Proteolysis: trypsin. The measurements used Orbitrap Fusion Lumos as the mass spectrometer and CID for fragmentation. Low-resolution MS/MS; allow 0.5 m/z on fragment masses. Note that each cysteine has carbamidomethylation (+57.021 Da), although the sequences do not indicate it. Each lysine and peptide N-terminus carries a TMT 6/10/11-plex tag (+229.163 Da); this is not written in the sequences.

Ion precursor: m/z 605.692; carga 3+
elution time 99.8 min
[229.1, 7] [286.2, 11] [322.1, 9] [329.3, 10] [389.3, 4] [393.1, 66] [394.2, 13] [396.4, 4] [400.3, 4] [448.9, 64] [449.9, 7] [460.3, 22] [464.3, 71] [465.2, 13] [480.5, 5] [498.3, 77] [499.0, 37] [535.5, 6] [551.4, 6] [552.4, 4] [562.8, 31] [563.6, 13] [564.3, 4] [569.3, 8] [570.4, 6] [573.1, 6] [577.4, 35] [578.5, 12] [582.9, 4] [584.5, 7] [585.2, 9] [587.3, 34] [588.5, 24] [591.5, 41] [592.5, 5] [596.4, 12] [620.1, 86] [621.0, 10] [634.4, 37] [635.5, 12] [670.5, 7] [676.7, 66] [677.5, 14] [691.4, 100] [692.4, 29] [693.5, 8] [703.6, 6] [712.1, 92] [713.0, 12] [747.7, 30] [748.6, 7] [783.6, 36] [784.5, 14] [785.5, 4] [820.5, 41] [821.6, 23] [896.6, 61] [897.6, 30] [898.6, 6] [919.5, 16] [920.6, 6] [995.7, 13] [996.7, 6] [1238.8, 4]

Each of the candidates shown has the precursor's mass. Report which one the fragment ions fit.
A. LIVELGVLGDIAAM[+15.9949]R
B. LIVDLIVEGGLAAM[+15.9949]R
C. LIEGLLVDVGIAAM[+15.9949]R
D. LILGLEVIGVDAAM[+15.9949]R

Answer: B

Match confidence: 99%
Assignments:
* 322.1 = y2
* 393.1 = y3
* 394.2 = y3 M+1
* 460.3 = y9++
* 464.3 = y4
* 465.2 = y4 M+1
* 498.3 = b7++
* 562.8 = b8++
* 577.4 = y5
* 578.5 = y5 M+1
* 591.5 = b9++
* 620.1 = b10++
* 634.4 = y6
* 635.5 = y6 M+1
* 670.5 = b4
* 676.7 = b11++
* 691.4 = y7
* 692.4 = y7 M+1
* 712.1 = b12++
* 747.7 = b13++
* 783.6 = b5
* 784.5 = b5 M+1
* 820.5 = y8
* 821.6 = y8 M+1
* 896.6 = b6
* 897.6 = b6 M+1
* 919.5 = y9
* 920.6 = y9 M+1
* 995.7 = b7
* 996.7 = b7 M+1
* 1238.8 = b10